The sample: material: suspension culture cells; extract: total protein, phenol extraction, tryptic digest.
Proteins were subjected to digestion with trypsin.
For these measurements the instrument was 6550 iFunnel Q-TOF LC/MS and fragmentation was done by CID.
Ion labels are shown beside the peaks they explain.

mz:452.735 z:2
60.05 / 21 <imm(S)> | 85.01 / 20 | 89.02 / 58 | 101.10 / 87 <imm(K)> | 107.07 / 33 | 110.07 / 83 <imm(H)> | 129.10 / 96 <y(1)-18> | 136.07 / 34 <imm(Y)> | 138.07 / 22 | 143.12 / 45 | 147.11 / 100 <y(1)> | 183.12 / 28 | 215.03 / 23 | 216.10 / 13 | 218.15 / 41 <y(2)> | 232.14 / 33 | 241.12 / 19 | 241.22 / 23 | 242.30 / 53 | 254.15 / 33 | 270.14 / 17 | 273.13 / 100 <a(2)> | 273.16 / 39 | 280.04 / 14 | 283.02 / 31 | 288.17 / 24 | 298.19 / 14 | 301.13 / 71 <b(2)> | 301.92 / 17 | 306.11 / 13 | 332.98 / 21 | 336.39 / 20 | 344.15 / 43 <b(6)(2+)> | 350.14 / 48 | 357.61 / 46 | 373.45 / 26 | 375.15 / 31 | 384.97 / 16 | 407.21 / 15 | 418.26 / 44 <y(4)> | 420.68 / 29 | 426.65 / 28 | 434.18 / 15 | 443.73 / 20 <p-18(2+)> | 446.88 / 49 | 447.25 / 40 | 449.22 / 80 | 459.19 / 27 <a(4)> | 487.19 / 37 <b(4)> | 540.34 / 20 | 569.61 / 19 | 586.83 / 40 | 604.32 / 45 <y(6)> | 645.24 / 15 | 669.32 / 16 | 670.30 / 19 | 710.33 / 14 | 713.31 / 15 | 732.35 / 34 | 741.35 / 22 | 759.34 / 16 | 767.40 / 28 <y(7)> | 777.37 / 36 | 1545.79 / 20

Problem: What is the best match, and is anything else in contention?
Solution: HYADLSAK, probable, 90%

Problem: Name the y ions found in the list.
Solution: y1, y2, y4, y6 and y7.

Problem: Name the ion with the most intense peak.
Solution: The peak at m/z 273.13 comes from a(2), that is, the first 2 residues (HY), charge 1+, minus CO.

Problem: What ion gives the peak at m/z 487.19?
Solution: The ion observed at m/z 487.19 is b(4). It represents the first 4 residues (HYAD), charge 1+.